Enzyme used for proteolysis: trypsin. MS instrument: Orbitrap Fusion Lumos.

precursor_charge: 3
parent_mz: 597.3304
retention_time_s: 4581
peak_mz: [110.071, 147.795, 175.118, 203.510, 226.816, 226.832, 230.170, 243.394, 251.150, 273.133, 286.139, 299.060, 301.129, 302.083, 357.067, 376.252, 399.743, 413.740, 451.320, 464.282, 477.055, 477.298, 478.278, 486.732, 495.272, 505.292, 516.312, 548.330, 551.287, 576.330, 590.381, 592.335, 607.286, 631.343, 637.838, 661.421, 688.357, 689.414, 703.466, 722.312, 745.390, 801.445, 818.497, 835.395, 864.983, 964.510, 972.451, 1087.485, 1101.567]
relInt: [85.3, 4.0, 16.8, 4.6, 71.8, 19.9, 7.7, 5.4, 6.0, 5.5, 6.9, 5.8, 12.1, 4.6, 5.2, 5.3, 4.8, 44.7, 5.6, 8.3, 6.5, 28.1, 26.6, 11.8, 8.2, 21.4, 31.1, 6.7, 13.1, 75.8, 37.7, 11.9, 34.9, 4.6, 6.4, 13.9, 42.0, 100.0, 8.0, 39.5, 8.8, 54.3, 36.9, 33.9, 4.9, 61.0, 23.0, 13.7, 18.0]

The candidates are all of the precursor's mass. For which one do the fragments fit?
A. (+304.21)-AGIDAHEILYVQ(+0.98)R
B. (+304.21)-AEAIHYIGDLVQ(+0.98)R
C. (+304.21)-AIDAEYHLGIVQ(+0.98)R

Option B: (+304.21)-AEAIHYIGDLVQ(+0.98)R.

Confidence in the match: 95%
Annotation:
  110.071 imm(H)
  175.118 y1
  251.150 internal IH
  273.133 internal HY-CO
  286.139 internal IGD
  301.129 internal HY
  376.252 b1
  413.740 b5++
  477.298 a2
  495.272 b6++
  505.292 b2
  516.312 y4
  548.330 a3
  551.287 y9++
  576.330 b3
  631.343 y5
  637.838 b9++
  661.421 a4
  688.357 y6
  689.414 b4
  801.445 y7
  964.510 y8
  1101.567 y9